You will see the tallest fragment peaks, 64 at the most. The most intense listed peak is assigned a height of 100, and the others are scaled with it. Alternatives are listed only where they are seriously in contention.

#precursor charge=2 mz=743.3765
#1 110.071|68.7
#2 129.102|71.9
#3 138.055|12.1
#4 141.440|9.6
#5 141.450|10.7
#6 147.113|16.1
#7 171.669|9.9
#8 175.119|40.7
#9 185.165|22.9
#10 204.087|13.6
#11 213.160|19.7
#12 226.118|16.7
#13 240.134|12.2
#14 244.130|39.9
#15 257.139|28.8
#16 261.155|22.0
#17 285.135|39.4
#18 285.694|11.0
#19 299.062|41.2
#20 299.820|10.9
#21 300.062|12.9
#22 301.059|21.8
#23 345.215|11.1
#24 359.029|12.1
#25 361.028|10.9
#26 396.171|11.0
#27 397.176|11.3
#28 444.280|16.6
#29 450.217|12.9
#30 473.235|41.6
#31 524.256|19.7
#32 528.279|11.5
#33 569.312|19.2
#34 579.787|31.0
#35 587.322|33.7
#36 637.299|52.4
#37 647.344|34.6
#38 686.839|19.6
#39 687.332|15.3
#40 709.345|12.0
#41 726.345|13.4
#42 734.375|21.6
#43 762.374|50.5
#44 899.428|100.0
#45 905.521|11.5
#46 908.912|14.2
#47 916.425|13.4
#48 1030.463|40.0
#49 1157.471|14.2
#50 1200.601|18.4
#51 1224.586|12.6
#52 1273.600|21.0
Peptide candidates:
* IVDKMHDSNTGIR: 99%
Molecular formula: C61H104N20O21S; Precursor error: -1.4 ppm; Intensity explained: 50%; Bond coverage: 8 of 12; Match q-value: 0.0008; Source protein: Pleckstrin-2 (PLEK2, Q9NYT0); Protein positions: 132-144; Taxon: Homo sapiens; Precursor neutral mass: 1484.738 Da
Marked peaks:
- y8, 899.428
- H immonium, 110.071
- y11²⁺, 637.299
- y7, 762.374
- y1, 175.119
- y9, 1030.463
- int. DK, 244.130
- y6, 647.344
- b5, 587.322
- y10²⁺, 579.787
- a2, 185.165
- p-H2O²⁺, 734.375
- y11, 1273.600
- b2, 213.160
- y12²⁺, 686.839
- b5-H2O, 569.312
- y8²⁺, 450.217

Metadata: Organisms in this study: Homo sapiens and Mus musculus. Digestion protease: trypsin. Mass spectrometer: Q Exactive.